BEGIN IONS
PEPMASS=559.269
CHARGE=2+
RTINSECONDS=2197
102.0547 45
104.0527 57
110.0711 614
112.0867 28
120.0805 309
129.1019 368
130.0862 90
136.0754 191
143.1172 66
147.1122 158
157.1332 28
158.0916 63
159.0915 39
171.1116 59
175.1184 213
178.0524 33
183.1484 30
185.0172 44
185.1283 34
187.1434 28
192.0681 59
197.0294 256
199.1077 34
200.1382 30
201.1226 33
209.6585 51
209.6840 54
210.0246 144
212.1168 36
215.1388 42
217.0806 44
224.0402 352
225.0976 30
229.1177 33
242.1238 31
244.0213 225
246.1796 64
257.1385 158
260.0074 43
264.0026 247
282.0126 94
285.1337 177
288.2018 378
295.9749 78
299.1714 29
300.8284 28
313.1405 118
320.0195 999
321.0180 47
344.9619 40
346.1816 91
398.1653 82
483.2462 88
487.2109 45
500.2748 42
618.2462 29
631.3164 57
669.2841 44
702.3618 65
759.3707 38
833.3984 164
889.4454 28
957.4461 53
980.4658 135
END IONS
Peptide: HFMAMPDLR (near certain, 99%)
Mods: none; Bond coverage: 7 of 8; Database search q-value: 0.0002; Neutral mass: 1116.523 Da; Order not shown by the fragments: P6-D7
Matched peaks: 110.0711 [immonium H], 288.2018 [y2+], 120.0805 [immonium F], 175.1184 [y1+], 285.1337 [b2+], 833.3984 [y7+], 257.1385 [a2+], 980.4658 [y8+], 398.1653 [b3-H2O+], 702.3618 [y6+], 158.0916 [y1-NH3+], 104.0527 [immonium M], 631.3164 [y5+], 487.2109 [b4+], 618.2462 [b5+], 112.0867 [immonium R-NH3]

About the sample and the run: The protein sample was treated with trypsin for digestion. The instrument was Q Exactive HF.